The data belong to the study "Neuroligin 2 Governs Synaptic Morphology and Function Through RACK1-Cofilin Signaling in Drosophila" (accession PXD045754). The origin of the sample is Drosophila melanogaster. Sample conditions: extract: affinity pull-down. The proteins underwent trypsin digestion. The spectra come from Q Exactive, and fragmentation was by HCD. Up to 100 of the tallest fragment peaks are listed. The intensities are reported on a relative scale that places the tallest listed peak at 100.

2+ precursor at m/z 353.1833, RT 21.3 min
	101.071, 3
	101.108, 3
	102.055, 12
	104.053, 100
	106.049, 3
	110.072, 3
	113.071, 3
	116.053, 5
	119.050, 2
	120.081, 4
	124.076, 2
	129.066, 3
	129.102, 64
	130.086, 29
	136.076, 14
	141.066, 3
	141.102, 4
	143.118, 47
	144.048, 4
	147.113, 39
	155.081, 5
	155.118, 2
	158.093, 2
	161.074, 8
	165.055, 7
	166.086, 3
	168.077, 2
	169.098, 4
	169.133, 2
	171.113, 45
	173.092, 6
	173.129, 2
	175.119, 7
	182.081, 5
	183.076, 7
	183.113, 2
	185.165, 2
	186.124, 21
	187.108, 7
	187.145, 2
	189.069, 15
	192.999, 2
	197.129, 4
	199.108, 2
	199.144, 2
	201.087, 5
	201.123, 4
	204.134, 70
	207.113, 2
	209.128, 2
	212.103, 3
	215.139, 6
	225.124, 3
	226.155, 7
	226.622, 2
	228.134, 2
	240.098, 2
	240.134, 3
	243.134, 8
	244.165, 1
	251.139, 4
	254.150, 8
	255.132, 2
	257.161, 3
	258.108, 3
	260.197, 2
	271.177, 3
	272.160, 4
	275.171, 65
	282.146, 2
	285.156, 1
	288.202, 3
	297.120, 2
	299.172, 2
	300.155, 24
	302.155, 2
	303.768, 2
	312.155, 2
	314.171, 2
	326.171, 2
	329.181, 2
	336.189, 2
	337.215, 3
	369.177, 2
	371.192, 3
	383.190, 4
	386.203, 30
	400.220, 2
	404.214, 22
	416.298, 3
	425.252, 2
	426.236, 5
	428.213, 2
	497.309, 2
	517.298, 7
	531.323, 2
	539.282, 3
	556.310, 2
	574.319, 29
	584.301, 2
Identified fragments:
y(1) +K 147.113
y(2) +G 204.134
y(3) +A 275.171
y(4) +E 404.214
y(5) +L 517.298
y(6) +G 574.319
b(2) +MG 189.069
b(3) +L 302.155
y(1)-18 129.102
y(1)-17 130.086
y(2)-18 186.124
y(2)-17 187.108
y(3)-18 257.161
y(4)-18 386.203
y(6)-18 556.310
a(2) 161.074
internal-AG-28 101.071
internal-AG 129.066
internal-GL-28 143.118
internal-GL 171.113
internal-EA-28 173.092
internal-EA-18 183.076
internal-EA 201.087
internal-LE-28 215.139
internal-LE-18 225.124
internal-EAG-18 240.098
internal-LE 243.134
internal-EAG 258.108
internal-GLE-18 282.146
internal-GLE 300.155
internal-LEA 314.171
internal-GLEA 371.192
K immonium 101.108
E immonium 102.055
M immonium 104.053
Top candidate: MGLEAGK (99%)
PTMs: none
Formula: C29H52N8O10S
Calculated monoisotopic mass: 704.3527 Da
Precursor mass error: -0.9 ppm
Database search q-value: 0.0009
Protein match: Cytochrome P450 4g1 (Cyp4g1, Q9V3S0)
Protein positions: 182-188
Organism: Drosophila melanogaster
Precursor neutral mass: 704.352 Da
Residues whose order the peaks leave open: none